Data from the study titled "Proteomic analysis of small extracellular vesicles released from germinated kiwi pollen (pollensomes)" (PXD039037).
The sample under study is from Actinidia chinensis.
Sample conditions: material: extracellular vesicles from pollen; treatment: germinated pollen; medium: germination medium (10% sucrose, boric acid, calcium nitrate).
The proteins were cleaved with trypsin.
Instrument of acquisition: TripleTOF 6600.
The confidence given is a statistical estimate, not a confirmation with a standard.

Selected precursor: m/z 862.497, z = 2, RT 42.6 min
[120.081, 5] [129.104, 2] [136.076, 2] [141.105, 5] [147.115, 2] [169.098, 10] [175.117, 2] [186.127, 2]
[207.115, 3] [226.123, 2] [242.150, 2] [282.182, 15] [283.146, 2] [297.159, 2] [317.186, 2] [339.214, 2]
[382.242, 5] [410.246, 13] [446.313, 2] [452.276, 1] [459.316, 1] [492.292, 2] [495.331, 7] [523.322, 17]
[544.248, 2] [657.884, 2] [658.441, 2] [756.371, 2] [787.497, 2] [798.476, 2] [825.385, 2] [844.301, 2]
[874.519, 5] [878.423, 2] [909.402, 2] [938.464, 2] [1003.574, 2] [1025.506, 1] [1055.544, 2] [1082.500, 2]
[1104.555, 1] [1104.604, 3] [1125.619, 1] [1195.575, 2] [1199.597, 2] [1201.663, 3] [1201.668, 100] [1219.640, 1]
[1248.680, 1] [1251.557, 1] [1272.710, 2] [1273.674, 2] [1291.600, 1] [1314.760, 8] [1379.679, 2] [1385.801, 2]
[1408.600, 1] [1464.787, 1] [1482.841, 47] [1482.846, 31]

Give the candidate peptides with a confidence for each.
GAIPALPTESEVLSLVK
P(correct): 0.99

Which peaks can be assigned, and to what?
- 129.104: y(1)-H2O
- 141.105: int PA-CO
- 147.115: y(1)
- 169.098: int PA
- 242.150: b(3)
- 282.182: int AIP
- 410.246: b(5)
- 495.331: a(6)
- 523.322: b(6)
- 657.884: y(12)^2+
- 658.441: y(6)
- 787.497: y(7)
- 798.476: y(15)^2+
- 874.519: y(8)
- 1003.574: y(9)
- 1104.604: y(10)
- 1201.668: y(11)
- 1314.760: y(12)
- 1385.801: y(13)
- 1482.841: y(14)